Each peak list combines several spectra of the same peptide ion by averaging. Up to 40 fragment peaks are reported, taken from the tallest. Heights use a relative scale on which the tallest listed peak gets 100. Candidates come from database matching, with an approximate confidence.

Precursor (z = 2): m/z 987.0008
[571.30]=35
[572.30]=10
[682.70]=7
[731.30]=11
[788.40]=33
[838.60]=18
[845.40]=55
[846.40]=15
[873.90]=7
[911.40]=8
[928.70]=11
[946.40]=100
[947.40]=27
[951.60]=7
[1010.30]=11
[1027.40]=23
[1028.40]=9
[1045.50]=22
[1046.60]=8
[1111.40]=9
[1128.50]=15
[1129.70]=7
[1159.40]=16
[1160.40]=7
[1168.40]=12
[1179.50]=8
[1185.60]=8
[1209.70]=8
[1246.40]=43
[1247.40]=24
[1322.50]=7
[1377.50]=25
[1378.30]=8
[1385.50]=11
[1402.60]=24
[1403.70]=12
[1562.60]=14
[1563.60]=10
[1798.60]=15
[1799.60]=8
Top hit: ILALGQMSNVTGGC(cam)PDLAR (confidence 99%)
Chemical formula: C82H141N25O27S2
Cleavages seen: 13 of 18
Protein match: Cysteine desulfurase CsdA (csdA, Q46925)
Species: Escherichia coli
Peak annotations:
m/z 571.30: y5
m/z 731.30: y6 +C(cam)
m/z 788.40: y7 +G
m/z 845.40: y8 +G
m/z 946.40: y9 +T
m/z 1045.50: y10 +V
m/z 1159.40: y11 +N
m/z 1246.40: y12 +S
m/z 1377.50: y13 +M
m/z 1562.60: y15 +GQ
m/z 838.60: y16(2+) +L
m/z 873.90: y17(2+) +A
m/z 1027.40: b10
m/z 1128.50: b11 +T
m/z 1185.60: b12 +G
m/z 1402.60: b14 +GC(cam)
m/z 1798.60: b18
m/z 911.40: b9-17
m/z 1111.40: b11-17
m/z 1168.40: b12-17
m/z 1385.50: b14-17
m/z 572.30: y5 M+1
m/z 846.40: y8 M+1
m/z 947.40: y9 M+1
m/z 1028.40: b10 M+1
m/z 1046.60: y10 M+1
m/z 1129.70: b11 M+1
m/z 1160.40: y11 M+1
m/z 1247.40: y12 M+1
m/z 1378.30: y13 M+1
m/z 1403.70: b14 M+1
m/z 1563.60: y15 M+1
m/z 1799.60: b18 M+1

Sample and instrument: Organism: Escherichia coli. Fragmentation type: CID. The fragment scans are low resolution (about ±0.5 m/z).